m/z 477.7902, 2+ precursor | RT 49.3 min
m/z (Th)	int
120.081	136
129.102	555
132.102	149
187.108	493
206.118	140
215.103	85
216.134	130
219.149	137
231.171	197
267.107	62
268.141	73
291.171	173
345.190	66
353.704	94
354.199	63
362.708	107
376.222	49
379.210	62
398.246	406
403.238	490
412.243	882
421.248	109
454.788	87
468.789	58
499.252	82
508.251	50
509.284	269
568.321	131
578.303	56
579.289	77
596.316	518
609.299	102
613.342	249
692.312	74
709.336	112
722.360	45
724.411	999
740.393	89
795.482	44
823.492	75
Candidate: (-17.03)-QRLQSKVL (prob. 99%)
Error: +0.0 ppm
Share of listed intensity explained: 55%
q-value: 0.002
From protein: Eukaryotic peptide chain release factor subunit 1 (ETF1, P62495)
Species: Homo sapiens
Neutral mass: 953.566 Da
Peak labels: y1 at 132.102; internal SK at 216.134; y2 at 231.171; b2 at 268.141; b6-H2O++ at 353.704; b6-NH3++ at 354.199; b6++ at 362.708; b7-H2O++ at 403.238; b7++ at 412.243; parent-H2O++ at 468.789; b4 at 509.284; a5 at 568.321; b5-H2O at 578.303; b5-NH3 at 579.289; b5 at 596.316; b6 at 724.411

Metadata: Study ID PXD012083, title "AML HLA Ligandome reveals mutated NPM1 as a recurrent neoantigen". This one is from Homo sapiens. Experimental condition: clinical group: acute myeloid leukemia; extract: HLA-bound peptides (immunoprecipitation). The peptides were analyzed without enzymatic digestion. The experiment used HCD for fragmentation.